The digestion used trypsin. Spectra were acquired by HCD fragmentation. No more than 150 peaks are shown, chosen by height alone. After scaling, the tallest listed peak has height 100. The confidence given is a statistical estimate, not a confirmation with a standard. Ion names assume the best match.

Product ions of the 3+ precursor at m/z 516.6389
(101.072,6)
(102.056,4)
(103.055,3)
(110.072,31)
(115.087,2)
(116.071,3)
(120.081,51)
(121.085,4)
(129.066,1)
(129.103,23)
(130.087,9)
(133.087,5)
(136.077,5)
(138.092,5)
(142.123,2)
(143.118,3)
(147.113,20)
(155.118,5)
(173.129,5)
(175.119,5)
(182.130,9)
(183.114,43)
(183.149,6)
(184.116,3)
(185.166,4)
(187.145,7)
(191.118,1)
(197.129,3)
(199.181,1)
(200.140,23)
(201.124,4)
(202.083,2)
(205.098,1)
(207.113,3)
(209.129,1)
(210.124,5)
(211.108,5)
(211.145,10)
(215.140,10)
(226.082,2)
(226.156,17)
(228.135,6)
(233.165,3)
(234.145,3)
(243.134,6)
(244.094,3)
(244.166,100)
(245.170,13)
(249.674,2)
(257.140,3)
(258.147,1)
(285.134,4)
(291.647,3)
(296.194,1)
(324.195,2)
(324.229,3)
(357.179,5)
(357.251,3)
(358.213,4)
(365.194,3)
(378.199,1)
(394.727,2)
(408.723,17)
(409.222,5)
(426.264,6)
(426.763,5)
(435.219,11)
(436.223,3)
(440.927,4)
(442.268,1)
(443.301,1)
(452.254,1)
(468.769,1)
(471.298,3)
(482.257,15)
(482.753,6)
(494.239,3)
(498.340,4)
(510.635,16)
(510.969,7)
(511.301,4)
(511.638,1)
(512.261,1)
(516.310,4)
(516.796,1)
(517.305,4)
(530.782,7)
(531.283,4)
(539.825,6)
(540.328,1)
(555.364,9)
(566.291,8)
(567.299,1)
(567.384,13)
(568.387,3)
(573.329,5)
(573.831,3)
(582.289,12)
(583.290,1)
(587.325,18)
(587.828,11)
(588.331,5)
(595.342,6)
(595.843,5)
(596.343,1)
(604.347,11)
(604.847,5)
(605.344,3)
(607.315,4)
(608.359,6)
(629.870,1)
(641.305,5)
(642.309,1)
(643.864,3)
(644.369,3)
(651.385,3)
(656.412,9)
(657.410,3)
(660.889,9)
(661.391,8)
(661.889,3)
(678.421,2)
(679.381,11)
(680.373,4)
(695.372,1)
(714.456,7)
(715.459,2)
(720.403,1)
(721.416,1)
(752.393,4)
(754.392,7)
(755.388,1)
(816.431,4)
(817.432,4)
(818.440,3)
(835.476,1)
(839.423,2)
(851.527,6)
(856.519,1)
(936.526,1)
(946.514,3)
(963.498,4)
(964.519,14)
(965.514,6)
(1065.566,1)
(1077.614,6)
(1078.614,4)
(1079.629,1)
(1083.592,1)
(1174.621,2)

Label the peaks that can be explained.
147.113 y1 | 244.166 y2 | 357.251 y3 | 567.384 y5 | 714.456 y6 | 426.264 y7(2+) | 539.825 y9(2+) | 604.347 y10(2+) | 660.889 y11(2+) | 440.927 y11(3+) | 228.135 b2 | 129.103 y1-H2O | 130.087 y1-NH3 | 226.156 y2-H2O | 595.342 y10-H2O(2+) | 210.124 b2-H2O | 211.108 b2-NH3 | 324.195 b3-NH3 | 452.254 b4-H2O | 566.291 b5-H2O | 679.381 b6-H2O | 816.431 b7-H2O | 408.723 b7-H2O(2+) | 963.498 b8-H2O | 482.257 b8-H2O(2+) | 482.753 b8-NH3(2+) | 530.782 b9-H2O(2+) | 1174.621 b10-NH3 | 587.325 b10-H2O(2+) | 643.864 b11-H2O(2+) | 101.072 a1 | 200.140 a2 | 510.635 precursor-H2O(3+) | 183.149 PL-CO internal | 211.145 PL internal | 215.140 LE-CO internal | 226.082 EN-H2O internal | 243.134 LE internal | 244.094 EN internal | 257.140 HF-CO internal | 285.134 HF internal | 324.229 PLI internal | 357.179 LEN internal | 358.213 FPL internal | 365.194 NIH internal | 471.298 FPLI internal | 494.239 ENIH internal | 512.261 NIHF internal | 102.056 immonium E | 110.072 immonium H | 120.081 immonium F | 121.085 immonium F+i | 245.170 y2+i | 409.222 b7-H2O(2+)+i | 426.763 y7(2+)+i | 510.969 precursor-H2O(3+)+i | 511.301 precursor-H2O(3+)+2i | 511.638 precursor-H2O(3+)+3i | 531.283 b9-H2O(2+)+i | 540.328 y9(2+)+i | 567.299 b5-H2O+i | 568.387 y5+i | 587.828 b10-H2O(2+)+i | 588.331 b10-H2O(2+)+2i | 595.843 y10-H2O(2+)+i | 596.343 y10-H2O(2+)+2i | 604.847 y10(2+)+i | 605.344 y10(2+)+2i | 644.369 b11-H2O(2+)+i | 661.391 y11(2+)+i | 661.889 y11(2+)+2i | 715.459 y6+i | 817.432 b7-H2O+i | 818.440 b7-H2O+2i

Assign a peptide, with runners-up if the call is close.
QVLENIHFPLIPK (confident, 99%)